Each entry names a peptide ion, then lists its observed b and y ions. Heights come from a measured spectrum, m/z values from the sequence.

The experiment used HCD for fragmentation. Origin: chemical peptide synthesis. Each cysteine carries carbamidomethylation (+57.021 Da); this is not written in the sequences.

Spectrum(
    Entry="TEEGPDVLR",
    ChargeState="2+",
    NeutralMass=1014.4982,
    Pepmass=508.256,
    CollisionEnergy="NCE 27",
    msms={175.12: (6, "y1"), 231.10: (62, "b2"), 288.20: (9, "y2"), 300.18: (5, "y5^2"), 328.69: (4, "y6^2"), 360.14: (12, "b3"), 387.27: (7, "y3"), 599.35: (20, "y5"), 656.37: (54, "y6"), 785.42: (100, "y7"), 914.46: (4, "y8")}
)

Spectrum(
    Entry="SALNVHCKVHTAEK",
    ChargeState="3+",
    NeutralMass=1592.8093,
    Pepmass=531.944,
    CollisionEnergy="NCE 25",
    msms={147.11: (6, "y1"), 159.08: (21, "b2"), 272.16: (5, "b3"), 276.16: (1, "y2"), 293.15: (2, "y5^2"), 342.69: (1, "y6^2"), 347.19: (1, "y3"), 386.20: (4, "b4"), 448.24: (4, "y4"), 455.73: (1, "b8^2"), 485.27: (3, "b5"), 486.75: (8, "y8^2"), 505.27: (3, "b9^2"), 555.28: (23, "y9^2"), 573.80: (4, "b10^2"), 585.30: (6, "y5"), 604.81: (15, "y10^2"), 622.33: (2, "b6"), 624.32: (1, "b11^2"), 659.84: (2, "b12^2"), 661.84: (57, "y11^2"), 684.37: (3, "y6"), 718.38: (100, "y12^2"), 724.36: (18, "b13^2"), 753.90: (8, "y13^2"), 972.49: (2, "y8")}
)

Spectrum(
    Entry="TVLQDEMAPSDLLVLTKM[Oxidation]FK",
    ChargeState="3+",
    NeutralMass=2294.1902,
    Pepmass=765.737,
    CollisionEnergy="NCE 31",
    msms={147.11: (5, "y1"), 201.12: (100, "b2"), 294.18: (5, "y2"), 314.21: (18, "b3"), 441.22: (9, "y3"), 498.30: (5, "y8^2"), 554.84: (2, "y9^2"), 569.31: (10, "y4"), 670.36: (21, "y5"), 704.40: (74, "y12^2"), 739.92: (39, "y13^2"), 783.44: (28, "y6"), 805.44: (14, "y14^2"), 817.38: (2, "b7"), 869.96: (13, "y15^2"), 882.51: (26, "y7"), 888.41: (2, "b8"), 927.47: (49, "y16^2"), 991.50: (8, "y17^2"), 995.60: (13, "y8"), 1048.04: (13, "y18^2"), 1108.68: (6, "y9"), 1310.74: (3, "y11"), 1407.79: (31, "y12"), 1478.83: (6, "y13")}
)

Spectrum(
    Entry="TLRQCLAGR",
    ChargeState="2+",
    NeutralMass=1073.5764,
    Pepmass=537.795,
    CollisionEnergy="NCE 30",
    msms={175.12: (87, "y1"), 215.14: (30, "b2"), 232.14: (11, "y2"), 371.24: (24, "b3"), 416.26: (22, "y4"), 430.73: (9, "y7^2"), 576.29: (28, "y5"), 659.33: (13, "b5"), 704.35: (63, "y6"), 772.41: (11, "b6"), 843.45: (100, "b7"), 900.47: (46, "b8")}
)